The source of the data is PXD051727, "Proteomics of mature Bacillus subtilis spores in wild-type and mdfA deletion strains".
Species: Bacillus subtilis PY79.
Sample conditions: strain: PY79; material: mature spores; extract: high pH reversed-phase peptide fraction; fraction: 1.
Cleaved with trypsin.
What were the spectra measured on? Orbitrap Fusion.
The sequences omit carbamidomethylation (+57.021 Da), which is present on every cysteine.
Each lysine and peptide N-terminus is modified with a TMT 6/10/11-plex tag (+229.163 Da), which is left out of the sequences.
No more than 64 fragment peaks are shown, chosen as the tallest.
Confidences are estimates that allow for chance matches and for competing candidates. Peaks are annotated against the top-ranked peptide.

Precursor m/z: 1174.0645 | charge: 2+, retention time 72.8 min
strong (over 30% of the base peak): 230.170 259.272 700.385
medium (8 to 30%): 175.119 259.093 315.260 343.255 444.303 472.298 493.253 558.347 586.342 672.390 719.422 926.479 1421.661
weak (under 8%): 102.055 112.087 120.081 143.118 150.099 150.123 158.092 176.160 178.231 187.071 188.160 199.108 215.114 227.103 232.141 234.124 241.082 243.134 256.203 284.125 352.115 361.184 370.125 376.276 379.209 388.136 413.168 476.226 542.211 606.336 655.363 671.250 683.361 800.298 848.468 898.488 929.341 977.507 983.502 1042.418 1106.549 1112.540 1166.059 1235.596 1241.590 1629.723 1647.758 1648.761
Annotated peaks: 102.055 is E immonium | 112.087 is R-NH3 immonium | 120.081 is F immonium | 158.092 is y_1-NH3 | 175.119 is y_1 | 187.071 is EG internal | 199.108 is PE-CO internal | 215.114 is y_2-NH3 | 227.103 is PE internal | 230.170 is intact tag | 232.141 is y_2 | 241.082 is EE-H2O internal | 243.134 is EL internal | 259.093 is EE internal | 284.125 is PEG internal | 315.260 is a_1 | 343.255 is b_1 | 370.125 is EEE-H2O internal | 379.209 is y_3 | 388.136 is EEE internal | 413.168 is PEGE internal | 444.303 is a_2 | 472.298 is b_2 | 476.226 is y_4-NH3 | 493.253 is y_4 | 542.211 is PEGEE internal | 558.347 is a_3 | 586.342 is b_3 | 606.336 is y_5 | 671.250 is PEGEEE internal | 672.390 is a_4 | 683.361 is b_4-NH3 | 700.385 is b_4 | 719.422 is y_6 | 848.468 is y_7 | 898.488 is a_6 | 926.479 is b_6 | 977.507 is y_8 | 983.502 is b_7 | 1106.549 is y_9 | 1112.540 is b_8 | 1235.596 is y_10 | 1241.590 is b_9 | 1421.661 is y_12 | 1647.758 is y_14 | 1648.761 is y_14 13C
Peptide call: IENNPEGEEEEELINFGR
Match confidence: very strong
Also possible: none
Formula: C97[13C]4H156N25[15N]O38; Precursor error: -1.4 ppm; Share of listed intensity explained: 72%; Cleavages seen: 16 of 17; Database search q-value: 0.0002; Species: Bacillus subtilis; Residues whose order the peaks leave open: P5-E6